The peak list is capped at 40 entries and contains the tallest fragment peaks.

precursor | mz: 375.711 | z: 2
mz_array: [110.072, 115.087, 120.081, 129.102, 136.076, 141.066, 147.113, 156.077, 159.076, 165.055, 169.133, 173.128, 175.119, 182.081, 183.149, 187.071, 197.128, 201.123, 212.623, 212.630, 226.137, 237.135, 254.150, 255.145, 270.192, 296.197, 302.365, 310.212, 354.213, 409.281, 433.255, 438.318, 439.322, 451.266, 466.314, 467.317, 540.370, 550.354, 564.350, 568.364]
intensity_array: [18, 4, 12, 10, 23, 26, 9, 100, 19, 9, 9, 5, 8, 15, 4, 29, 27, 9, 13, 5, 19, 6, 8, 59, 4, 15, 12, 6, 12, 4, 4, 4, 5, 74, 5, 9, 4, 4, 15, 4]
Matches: {"ADLPVVH": "confident"}
Chemical formula: C34H55N9O10; Calculated monoisotopic mass: 749.4072 Da; Bond coverage: 5 of 6; Measured neutral mass: 749.407 Da; Termini: one end was not made by the enzyme
Fragment annotation: 156.077 y1, 255.145 y2, 354.213 y3, 451.266 y4, 226.137 y4^2, 564.350 y5, 187.071 b2, 237.135 y2-H2O, 433.255 y4-H2O, 159.076 a2, 169.133 internal-PV-CO, 197.128 internal-PV, 296.197 internal-PVV, 310.212 internal-LPV, 409.281 internal-LPVV, 110.072 imm(H)

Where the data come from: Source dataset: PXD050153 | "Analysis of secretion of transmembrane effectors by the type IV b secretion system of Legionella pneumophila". The material is from Legionella pneumophila. Digestion of the proteins employed trypsin. Which instrument and fragmentation? Q Exactive and HCD.